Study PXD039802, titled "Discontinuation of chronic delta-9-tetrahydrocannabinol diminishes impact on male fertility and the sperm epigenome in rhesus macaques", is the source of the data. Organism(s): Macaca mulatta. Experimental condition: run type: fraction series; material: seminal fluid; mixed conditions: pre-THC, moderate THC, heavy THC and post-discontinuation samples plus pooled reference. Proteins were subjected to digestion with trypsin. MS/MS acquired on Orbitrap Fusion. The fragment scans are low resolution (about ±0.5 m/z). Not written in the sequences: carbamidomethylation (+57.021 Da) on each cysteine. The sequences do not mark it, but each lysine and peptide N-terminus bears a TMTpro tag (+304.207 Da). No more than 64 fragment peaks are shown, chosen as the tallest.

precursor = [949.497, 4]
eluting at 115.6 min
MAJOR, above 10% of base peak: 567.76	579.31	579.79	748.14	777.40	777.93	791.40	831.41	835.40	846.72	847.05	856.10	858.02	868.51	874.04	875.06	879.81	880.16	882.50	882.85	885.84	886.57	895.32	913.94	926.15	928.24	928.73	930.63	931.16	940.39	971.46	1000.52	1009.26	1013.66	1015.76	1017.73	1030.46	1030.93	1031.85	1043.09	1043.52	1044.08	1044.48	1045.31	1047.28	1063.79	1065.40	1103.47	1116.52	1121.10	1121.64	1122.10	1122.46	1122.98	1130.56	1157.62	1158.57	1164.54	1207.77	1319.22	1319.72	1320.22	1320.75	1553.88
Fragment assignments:
  579.31 y(11)^2
  777.40 y(15)^2
  791.40 b(4)-H2O
  831.41 y(7)
  971.46 y(9)-H2O
  1043.09 b(15)^2
  1121.10 b(16)^2
  1157.62 y(11)
  1158.57 y(11) 13C
  1319.22 b(20)^2
  1553.88 y(15)
Best candidate: DQFNLIVFSTEATQWRPSLVPASAENVNEAR isolated at M+1 [0.25] or DQFNLIVFSTEATQWR[+0.9840]PSLVPASAENVNEAR [0.15]
A deamidated peptide is hard to tell from a heavier isotope of the unmodified one.